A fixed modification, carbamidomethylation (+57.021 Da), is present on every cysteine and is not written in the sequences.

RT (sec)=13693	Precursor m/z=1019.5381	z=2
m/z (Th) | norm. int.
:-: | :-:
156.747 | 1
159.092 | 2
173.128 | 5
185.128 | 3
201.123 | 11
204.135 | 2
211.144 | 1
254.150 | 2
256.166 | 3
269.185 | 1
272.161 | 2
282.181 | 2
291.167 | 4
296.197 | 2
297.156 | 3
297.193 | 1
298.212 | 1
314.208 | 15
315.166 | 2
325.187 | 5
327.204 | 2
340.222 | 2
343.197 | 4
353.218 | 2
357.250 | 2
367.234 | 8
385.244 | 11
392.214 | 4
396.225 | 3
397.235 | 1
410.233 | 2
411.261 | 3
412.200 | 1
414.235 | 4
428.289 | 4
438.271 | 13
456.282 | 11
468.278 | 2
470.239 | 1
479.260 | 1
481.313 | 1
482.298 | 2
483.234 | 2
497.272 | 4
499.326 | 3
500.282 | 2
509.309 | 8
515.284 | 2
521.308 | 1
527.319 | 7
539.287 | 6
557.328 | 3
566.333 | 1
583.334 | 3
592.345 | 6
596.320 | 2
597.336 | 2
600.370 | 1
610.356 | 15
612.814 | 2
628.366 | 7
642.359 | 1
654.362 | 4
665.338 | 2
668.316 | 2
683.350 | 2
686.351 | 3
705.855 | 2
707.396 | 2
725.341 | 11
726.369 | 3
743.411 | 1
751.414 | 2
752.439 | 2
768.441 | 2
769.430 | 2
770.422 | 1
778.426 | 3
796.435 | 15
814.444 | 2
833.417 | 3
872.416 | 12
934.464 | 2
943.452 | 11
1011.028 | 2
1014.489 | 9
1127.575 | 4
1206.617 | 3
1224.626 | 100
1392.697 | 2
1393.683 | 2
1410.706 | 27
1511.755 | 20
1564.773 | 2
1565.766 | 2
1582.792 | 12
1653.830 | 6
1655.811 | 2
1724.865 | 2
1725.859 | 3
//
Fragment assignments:
m/z 204.14: y2
m/z 291.17: y3
m/z 392.21: y4
m/z 539.29: y5
m/z 725.34: y7
m/z 872.42: y8
m/z 943.45: y9
m/z 1014.49: y10
m/z 1127.58: y11
m/z 1224.63: y12
m/z 612.81: y12^2
m/z 1410.71: y13
m/z 705.86: y13^2
m/z 1511.76: y14
m/z 1582.79: y15
m/z 1653.83: y16
m/z 1724.87: y17
m/z 201.12: b2
m/z 314.21: b3
m/z 385.24: b4
m/z 456.28: b5
m/z 527.32: b6
m/z 628.37: b7
m/z 814.44: b8
m/z 1206.62: y12-H2O
m/z 1392.70: y13-H2O
m/z 1393.68: y13-NH3
m/z 1564.77: y15-H2O
m/z 1565.77: y15-NH3
m/z 296.20: b3-H2O
m/z 367.23: b4-H2O
m/z 438.27: b5-H2O
m/z 509.31: b6-H2O
m/z 610.36: b7-H2O
m/z 796.44: b8-H2O
m/z 173.13: a2
m/z 357.25: a4
m/z 428.29: a5
m/z 499.33: a6
m/z 600.37: a7
m/z 1011.03: parent-NH3^2
m/z 185.13: int. LA
m/z 211.14: int. PL
m/z 256.17: int. LAA
m/z 282.18: int. PLA
m/z 298.21: int. LLA
m/z 315.17: int. AAAT
m/z 327.20: int. LAAA
m/z 353.22: int. PLAA
m/z 159.09: W immonium
m/z 1725.86: y17 M+1
Leading candidate: SLLAAATWPLAAFGEFTSGK
How sure: 99%
Mods: none; Theoretical neutral mass: 2037.0571 Da; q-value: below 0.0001; Observed mass: 2037.062 Da

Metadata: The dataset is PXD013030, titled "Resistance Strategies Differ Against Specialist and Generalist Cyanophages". Sample conditions: organism: Synechococcus; treatment: cyanophage infection. Cleavage enzyme: trypsin. Run on Q Exactive, fragmented with HCD.